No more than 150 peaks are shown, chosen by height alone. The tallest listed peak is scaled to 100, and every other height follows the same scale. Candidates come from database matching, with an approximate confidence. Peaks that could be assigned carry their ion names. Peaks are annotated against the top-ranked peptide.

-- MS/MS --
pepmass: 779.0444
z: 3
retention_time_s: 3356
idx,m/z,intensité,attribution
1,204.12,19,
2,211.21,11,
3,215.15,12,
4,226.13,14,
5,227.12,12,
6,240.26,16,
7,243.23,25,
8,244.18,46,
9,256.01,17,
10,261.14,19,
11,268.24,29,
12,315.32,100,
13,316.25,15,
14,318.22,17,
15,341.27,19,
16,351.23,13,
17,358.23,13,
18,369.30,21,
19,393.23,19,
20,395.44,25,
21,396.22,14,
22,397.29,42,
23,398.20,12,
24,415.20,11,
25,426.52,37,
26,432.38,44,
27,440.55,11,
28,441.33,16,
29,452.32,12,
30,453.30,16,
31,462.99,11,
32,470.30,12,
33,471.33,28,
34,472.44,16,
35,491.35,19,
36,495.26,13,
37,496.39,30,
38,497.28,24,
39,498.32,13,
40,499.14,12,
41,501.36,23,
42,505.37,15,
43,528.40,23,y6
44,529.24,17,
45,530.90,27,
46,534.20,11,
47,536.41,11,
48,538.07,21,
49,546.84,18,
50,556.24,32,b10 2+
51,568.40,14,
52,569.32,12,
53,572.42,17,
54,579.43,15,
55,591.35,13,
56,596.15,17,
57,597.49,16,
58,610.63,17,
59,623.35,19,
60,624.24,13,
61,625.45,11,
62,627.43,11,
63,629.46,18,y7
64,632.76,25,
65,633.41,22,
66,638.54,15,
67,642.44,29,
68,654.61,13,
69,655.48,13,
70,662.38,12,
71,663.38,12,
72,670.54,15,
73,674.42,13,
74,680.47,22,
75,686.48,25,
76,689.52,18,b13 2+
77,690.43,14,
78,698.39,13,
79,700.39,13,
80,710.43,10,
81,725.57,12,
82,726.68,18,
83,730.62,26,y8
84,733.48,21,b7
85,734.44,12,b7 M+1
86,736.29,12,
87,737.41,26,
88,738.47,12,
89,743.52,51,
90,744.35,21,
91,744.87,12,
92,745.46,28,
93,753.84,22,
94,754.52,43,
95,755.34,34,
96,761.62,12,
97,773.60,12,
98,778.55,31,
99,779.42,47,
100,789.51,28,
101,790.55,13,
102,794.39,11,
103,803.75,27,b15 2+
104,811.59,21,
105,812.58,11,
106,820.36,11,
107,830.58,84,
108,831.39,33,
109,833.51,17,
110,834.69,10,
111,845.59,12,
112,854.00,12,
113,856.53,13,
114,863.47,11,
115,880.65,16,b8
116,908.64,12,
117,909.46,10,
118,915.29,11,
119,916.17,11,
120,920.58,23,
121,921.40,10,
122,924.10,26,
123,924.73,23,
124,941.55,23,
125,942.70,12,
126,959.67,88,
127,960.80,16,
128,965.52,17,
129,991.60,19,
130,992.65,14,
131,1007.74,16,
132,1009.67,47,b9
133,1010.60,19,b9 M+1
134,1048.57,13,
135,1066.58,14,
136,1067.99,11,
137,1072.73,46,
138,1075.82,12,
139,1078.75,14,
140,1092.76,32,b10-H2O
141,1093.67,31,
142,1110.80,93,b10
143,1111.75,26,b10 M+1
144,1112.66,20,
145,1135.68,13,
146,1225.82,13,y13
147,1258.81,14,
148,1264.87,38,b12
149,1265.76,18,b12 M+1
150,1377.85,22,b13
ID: TPGHPENFETPGIEVTTGPLGQG (very strong)
Theoretical neutral mass: 2334.1128 Da
Share of listed intensity explained: 16%
Residues whose order the peaks leave open: T1-N7, P11-G12, E14-V15, G18-G23

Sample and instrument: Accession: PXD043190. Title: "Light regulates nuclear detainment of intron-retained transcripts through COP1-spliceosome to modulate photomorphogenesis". This sample is of Arabidopsis thaliana origin. Sample details: genotype: DCS4 overexpression (Flag tag); treatment: immunoprecipitation bait DCS4 (Flag tag). Proteolysis was carried out with trypsin. Instrument = Orbitrap Fusion; fragmentation = HCD. Fragment masses are of low resolution, good to about 0.5 m/z.